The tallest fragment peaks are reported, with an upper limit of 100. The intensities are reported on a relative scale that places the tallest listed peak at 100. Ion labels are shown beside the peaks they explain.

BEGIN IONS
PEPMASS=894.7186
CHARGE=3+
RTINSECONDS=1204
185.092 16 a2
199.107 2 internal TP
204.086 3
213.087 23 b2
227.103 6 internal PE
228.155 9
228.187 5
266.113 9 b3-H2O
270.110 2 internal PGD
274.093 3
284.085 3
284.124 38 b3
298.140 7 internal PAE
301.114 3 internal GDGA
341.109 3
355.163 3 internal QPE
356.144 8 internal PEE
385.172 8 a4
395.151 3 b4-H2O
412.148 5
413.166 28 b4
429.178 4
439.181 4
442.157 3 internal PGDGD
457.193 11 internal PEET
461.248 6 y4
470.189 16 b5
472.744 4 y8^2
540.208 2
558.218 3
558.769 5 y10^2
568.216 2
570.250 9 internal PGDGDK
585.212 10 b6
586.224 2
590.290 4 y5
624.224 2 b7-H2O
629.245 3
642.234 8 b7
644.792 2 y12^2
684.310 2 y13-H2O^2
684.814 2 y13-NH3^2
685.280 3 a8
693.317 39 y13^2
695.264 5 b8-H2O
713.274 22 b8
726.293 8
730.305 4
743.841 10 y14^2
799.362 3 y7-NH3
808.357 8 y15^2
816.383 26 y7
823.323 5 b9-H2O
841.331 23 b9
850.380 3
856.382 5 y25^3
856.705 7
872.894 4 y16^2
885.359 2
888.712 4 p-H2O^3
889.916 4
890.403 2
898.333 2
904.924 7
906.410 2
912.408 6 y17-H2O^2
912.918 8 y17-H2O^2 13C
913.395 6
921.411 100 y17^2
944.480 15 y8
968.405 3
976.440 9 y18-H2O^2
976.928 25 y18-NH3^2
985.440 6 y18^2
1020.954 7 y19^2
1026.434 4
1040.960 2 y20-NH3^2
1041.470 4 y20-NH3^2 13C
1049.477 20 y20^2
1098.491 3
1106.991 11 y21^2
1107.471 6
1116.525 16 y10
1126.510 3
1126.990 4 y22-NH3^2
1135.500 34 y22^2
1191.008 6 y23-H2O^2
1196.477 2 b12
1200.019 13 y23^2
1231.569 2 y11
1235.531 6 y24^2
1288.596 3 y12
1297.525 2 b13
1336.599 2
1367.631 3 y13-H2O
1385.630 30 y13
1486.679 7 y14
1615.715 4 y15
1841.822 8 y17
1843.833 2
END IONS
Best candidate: DPAEGDGAQPEETPGDGDKPEETQGR
Match confidence: confident
Mods: none
Formula: C107H164N32O49
Monoisotopic mass: 2681.1325 Da
Precursor error: +0.6 ppm
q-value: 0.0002
Protein's organism: Equus caballus
Residues the ladder does not order: G17-D18, P20-E21, T23-R26

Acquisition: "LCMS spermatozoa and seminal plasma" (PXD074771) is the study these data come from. This one is from Equus caballus. The sample: material: spermatozoa (semen pellet). The protein sample was treated with trypsin for digestion. These are HCD spectra acquired on Q Exactive HF.